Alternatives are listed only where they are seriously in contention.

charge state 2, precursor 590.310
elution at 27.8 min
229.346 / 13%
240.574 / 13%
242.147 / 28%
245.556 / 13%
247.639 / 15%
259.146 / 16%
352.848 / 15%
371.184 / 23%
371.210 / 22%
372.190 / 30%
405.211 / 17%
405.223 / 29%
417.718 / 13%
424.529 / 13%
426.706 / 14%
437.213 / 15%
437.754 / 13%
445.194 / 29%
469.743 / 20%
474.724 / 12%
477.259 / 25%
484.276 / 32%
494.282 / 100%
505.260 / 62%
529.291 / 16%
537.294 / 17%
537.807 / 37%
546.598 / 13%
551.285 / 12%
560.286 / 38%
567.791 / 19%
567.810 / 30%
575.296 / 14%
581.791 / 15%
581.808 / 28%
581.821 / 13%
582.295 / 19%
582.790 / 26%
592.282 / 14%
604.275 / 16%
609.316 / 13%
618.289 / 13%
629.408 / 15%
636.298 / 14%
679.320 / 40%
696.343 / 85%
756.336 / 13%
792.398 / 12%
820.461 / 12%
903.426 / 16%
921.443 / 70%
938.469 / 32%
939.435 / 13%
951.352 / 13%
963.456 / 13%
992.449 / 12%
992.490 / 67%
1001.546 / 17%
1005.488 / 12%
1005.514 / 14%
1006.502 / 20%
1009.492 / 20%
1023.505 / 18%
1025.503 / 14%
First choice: [Carbamidomethyl]-LAELSDYRR
Reliability: 0.85
Modifications: carbamidomethylation on the N-terminus
Molecular formula: C50H82N16O17
Calculated monoisotopic mass: 1178.6044 Da
Intensity explained: 48%
Bond coverage: 7 of 8
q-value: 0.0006
From protein: RNA-binding protein 14 (RBM14, Q96PK6)
Residues: 608-616
Protein's organism: Homo sapiens
Precursor neutral mass: 1178.605 Da
Residues the ladder does not order: Y7-R8
Peak labels: y(3) 494.282 | y(4) 609.316 | y(5) 696.343 | y(6)++ 405.211 | y(7) 938.469 | y(7)++ 469.743 | y(8) 1009.492 | y(8)++ 505.260 | b(2) 242.147 | b(4) 484.276 | b(8) 1005.488 | y(3)-NH3 477.259 | y(4)-NH3 592.282 | y(5)-NH3 679.320 | y(6)-NH3 792.398 | y(7)-NH3 921.443 | y(8)-NH3 992.490 | parent-NH3++ 581.791 | internal ELSD 445.194 | parent-NH3++ iso1 582.295

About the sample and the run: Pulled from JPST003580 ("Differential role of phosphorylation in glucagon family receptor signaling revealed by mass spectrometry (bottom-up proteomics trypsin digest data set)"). The sample is from Homo sapiens. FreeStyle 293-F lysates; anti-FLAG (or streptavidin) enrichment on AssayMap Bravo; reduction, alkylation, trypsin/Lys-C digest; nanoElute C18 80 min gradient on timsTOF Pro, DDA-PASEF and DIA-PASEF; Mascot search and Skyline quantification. Sample details: strain: FreeStyle 293-F; material: cells; treatment: GIP (1-42); dose: 1 µM; time: 10 min. Protein cleavage by trypsin.